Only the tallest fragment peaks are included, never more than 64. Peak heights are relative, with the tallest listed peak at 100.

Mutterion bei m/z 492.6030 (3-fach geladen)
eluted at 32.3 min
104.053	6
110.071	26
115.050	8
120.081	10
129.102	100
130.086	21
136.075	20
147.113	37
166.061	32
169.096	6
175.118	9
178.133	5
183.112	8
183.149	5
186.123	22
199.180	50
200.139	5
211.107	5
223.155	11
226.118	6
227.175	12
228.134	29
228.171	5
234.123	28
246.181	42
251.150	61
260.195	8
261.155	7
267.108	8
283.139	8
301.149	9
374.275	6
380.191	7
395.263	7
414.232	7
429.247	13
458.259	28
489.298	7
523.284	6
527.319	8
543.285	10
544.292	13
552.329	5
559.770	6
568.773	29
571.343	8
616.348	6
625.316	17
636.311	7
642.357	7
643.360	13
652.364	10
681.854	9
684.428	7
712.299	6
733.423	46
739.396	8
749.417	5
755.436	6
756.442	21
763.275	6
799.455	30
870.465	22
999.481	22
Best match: LIIHESMYDKVK
Probability correct: 50%
Close rivals: LILHESMYDKVK (confidence 50%)
The I/L forms fit the peaks equally well.
Observed mass: 1474.787 Da
Identified fragments (best match): 104.053: imm M | 110.071: imm H | 129.102: y1-H2O | 130.086: y1-NH3 | 136.075: imm Y | 147.113: y1 | 199.180: a2 | 227.175: b2 | 228.171: y2-H2O | 246.181: y2 | 374.275: y3 | 380.191: internal-IHE | 489.298: y4 | 559.770: y9-H2O 2+ | 568.773: y9 2+ | 625.316: y10 2+ | 652.364: y5 | 681.854: y11 2+ | 999.481: y8
Likely interfering peptide: INLVNPANK [z=2] - 228.134: b2 | 261.155: y2 | 429.247: y4 | 543.285: y5 | 642.357: y6 | 755.436: y7

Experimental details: The sample analysed here came from Maribacter sp. MAR_2009_72. Recorded for this sample: strain: MAR_2009_72 (DSM 29384); material: cells; medium: HaHa_100V with 0.3 g/L casamino acids; treatment: galactose; dose: 2 g/L; time: harvest at OD600 0.25. Peptides were generated by digestion with trypsin. Which instrument and fragmentation? Q Exactive HF and HCD.